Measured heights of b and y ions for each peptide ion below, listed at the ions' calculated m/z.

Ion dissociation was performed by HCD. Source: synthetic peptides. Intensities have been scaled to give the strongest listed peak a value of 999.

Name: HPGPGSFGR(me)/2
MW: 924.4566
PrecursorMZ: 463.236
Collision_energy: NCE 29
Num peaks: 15
189.135 50 y1
235.119 799 b2
246.156 10 y2
292.140 30 b3
317.669 380 y6++
346.180 80 y7++
393.224 30 y3
394.706 749 y8++
446.215 20 b5
480.257 40 y4
537.278 110 y5
634.331 490 y6
691.352 999 y7
737.337 20 b8
788.405 579 y8

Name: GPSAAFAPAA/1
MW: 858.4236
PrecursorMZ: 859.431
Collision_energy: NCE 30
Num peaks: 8
155.081 60 b2
242.114 120 b3
258.145 999 y3
313.151 150 b4
329.182 380 y4
384.188 390 b5
531.256 400 b6
602.293 589 b7

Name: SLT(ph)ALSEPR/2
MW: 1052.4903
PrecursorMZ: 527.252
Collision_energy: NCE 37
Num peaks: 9
175.119 220 y1
201.123 210 b2
272.172 999 y2
301.169 20 y5++
382.137 60 b3
401.214 80 y3
488.246 819 y4
601.330 749 y5
672.367 490 y6

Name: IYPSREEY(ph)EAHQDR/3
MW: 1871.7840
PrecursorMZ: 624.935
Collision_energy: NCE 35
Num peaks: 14
175.119 190 y1
277.155 50 b2
278.135 60 y4++
290.146 30 y2
313.654 40 y5++
418.204 120 y3
555.263 80 y4
626.300 70 y5
706.783 40 y10++
798.826 999 y12++
880.357 120 y13++
998.373 30 y7
1127.415 20 y8
1256.458 10 y9

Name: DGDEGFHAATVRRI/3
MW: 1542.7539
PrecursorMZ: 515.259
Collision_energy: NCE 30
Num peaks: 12
173.056 210 b2
288.083 240 b3
358.232 30 y6++
393.751 140 y7++
417.125 30 b4
462.280 300 y8++
474.147 20 b5
535.815 190 y9++
564.325 999 y10++
628.847 559 y11++
686.360 320 y12++
714.871 90 y13++

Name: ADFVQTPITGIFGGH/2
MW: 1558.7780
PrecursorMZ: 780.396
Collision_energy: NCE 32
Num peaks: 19
156.077 180 y1
187.071 90 b2
213.098 70 y2
270.120 220 y3
334.140 999 b3
417.188 589 y4
433.208 200 b4
449.743 60 y9++
500.267 10 y10++
530.272 80 y5
561.267 50 b5
587.294 230 y6
662.314 70 b6
688.341 310 y7
801.425 50 y8
898.478 819 y9
999.526 280 y10
1127.584 70 y11
1226.653 30 y12